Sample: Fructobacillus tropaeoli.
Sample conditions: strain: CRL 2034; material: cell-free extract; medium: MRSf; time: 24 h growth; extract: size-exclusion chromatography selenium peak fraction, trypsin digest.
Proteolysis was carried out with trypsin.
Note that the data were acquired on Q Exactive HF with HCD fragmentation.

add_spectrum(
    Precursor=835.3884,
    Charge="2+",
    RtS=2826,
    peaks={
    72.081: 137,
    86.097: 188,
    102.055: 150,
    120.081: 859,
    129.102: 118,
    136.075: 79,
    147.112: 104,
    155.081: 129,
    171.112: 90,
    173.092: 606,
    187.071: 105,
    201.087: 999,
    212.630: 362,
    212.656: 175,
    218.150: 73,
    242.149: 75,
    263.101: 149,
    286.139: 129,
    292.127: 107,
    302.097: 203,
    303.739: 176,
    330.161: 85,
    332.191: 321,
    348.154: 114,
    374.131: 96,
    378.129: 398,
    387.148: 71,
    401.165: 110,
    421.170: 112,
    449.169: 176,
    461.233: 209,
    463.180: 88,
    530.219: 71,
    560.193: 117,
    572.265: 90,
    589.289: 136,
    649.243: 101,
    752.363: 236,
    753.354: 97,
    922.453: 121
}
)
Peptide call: AEFDDAVAVYQENAK
Match probability: 99%
Mods: none | Calculated monoisotopic mass: 1668.7631 Da | Backbone bonds with an ion: 11 of 14 | Observed mass: 1668.762 Da | Residues the ladder does not order: A1-E2, D5-A6, A8-V9
Labelled peaks: y1 = 147.112, y2 = 218.150, y3 = 332.191, y4 = 461.233, y5 = 589.289, y6 = 752.363, y8 = 922.453, b2 = 201.087, b3 = 348.154, b4 = 463.180, b6 = 649.243, y1-H2O = 129.102, y5-NH3 = 572.265, b5-H2O = 560.193, a2 = 173.092, AV internal = 171.112, DA internal = 187.071, AVA internal = 242.149, FD internal = 263.101, DAV internal = 286.139, YQ internal = 292.127, DDA internal = 302.097, FDD internal = 378.129, DDAV internal = 401.165, YQE internal = 421.170, immonium V = 72.081, immonium E = 102.055, immonium F = 120.081, immonium Y = 136.075